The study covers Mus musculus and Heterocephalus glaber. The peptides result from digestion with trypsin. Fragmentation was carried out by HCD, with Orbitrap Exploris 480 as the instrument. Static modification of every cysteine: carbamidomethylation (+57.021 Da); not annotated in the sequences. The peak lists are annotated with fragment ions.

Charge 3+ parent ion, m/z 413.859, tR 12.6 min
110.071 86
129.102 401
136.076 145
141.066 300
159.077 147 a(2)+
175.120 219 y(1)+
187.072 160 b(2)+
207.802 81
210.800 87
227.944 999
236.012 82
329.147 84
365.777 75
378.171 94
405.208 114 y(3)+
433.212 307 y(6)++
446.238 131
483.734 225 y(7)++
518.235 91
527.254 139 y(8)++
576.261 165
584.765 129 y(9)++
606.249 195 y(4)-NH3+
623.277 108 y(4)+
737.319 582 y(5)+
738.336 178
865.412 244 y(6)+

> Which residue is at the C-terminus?
Residue: arginine (R).

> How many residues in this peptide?
Peptide length = 10 residues.

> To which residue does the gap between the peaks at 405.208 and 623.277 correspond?
The separation is 218.069, consistent with tryptophan (W) with dioxidation at residue mass 218.069.

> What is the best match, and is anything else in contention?
ADSTKNW[+31.9898]TER, probability 0.90

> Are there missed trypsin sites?
1: after K5.

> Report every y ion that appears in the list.
y1, y3, y4, y5, y6, y7, y8 and y9.

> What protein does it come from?
Endophilin-B2 (Sh3glb2, Q8R3V5, Mus musculus), residues 46 to 55; it is shared, with other genes numbering 2.